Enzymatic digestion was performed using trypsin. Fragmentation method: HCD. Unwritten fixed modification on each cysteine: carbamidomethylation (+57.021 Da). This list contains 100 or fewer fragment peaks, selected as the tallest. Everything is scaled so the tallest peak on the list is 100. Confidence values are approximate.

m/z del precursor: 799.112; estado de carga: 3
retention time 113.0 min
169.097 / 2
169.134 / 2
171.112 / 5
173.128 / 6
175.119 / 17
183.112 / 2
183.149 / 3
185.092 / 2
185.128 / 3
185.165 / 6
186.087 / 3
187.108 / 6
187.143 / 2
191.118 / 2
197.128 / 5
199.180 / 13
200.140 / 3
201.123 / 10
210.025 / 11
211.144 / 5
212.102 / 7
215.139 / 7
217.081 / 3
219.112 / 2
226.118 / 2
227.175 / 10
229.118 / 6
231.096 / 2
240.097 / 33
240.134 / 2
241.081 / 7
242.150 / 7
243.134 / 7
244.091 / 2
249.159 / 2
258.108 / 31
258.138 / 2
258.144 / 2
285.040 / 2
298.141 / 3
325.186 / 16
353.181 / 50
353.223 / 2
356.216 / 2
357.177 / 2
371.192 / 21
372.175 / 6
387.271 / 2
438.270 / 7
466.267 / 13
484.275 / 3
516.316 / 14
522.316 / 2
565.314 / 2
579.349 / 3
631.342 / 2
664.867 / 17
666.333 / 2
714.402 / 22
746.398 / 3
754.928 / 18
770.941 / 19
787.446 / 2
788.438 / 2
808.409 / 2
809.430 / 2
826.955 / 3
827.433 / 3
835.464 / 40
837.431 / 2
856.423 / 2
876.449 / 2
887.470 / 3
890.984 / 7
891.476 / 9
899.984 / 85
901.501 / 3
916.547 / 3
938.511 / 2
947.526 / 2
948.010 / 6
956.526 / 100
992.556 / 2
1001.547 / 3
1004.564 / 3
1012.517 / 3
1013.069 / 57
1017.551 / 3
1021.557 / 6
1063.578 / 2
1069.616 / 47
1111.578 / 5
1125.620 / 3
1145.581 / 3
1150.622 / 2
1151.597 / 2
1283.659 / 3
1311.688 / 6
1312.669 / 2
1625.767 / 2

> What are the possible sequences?
EQLLLEELVSLVNQRDELVR 99%

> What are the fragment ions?
169.10,internal-VS-H2O
173.13,internal-SL-CO
175.12,y1
183.11,internal-SL-H2O
187.11,internal-VS
199.18,internal-LL-CO
201.12,internal-SL
215.14,internal-LE-CO
227.18,internal-LL
240.10,b2-H2O
241.08,b2-NH3
242.15,internal-QL
243.13,internal-LE
258.11,b2
353.18,b3-H2O
356.22,internal-LLE
371.19,b3
372.18,internal-LEE
387.27,y3
466.27,b4-H2O
484.28,b4
516.32,y4
579.35,b5-H2O
631.34,y5
664.87,y11++
714.40,y12++
770.94,y13++
787.45,y6
826.96,y14-NH3++
835.46,y14++
837.43,b7-H2O
890.98,y15-H2O++
891.48,y15-NH3++
899.98,y15++
947.53,y16-H2O++
948.01,y16-NH3++
956.53,y16++
1004.56,y17-NH3++
1012.52,y8-NH3
1013.07,y17++
1069.62,y18++
1111.58,y9-NH3

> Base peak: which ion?
At m/z 956.526: y16++, corresponding to the last 16 residues (LEELVSLVNQRDELVR), charge 2+.